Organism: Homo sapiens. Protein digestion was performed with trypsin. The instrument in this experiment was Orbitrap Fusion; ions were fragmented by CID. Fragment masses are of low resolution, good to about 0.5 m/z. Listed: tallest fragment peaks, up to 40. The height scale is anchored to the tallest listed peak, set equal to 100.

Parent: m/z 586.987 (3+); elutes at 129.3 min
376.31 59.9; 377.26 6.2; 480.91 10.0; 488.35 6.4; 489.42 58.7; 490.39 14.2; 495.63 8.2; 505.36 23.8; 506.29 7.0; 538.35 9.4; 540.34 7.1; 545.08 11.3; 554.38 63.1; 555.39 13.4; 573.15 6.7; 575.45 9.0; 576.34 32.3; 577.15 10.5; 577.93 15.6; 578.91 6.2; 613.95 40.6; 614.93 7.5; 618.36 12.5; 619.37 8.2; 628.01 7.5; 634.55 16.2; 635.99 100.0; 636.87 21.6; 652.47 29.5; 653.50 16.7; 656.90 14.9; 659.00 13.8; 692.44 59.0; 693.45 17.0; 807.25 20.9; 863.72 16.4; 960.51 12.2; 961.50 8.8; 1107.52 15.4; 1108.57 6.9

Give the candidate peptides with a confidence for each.
[TMT6plex]-QFEPNDFYLK[TMT6plex]
Reliability: 99%

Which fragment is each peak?
- 376.31: y1
- 377.26: y1 M+1
- 480.91: b6++
- 488.35: b2-NH3
- 489.42: y2
- 490.39: y2 M+1
- 505.36: b2
- 506.29: b2 M+1
- 554.38: b7++
- 628.01: y8++
- 634.55: y3-H2O or b3
- 635.99: b8++
- 652.47: y3
- 653.50: y3 M+1
- 692.44: b9++
- 960.51: b6
- 961.50: b6 M+1
- 1107.52: b7
- 1108.57: b7 M+1

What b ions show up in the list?
b2, b6, b7, b8 and b9.

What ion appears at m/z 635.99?
m/z 635.99 is labelled b8++, which refers to the first 8 residues (QFEPNDFY), charge 2+.

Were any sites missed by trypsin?
It has none.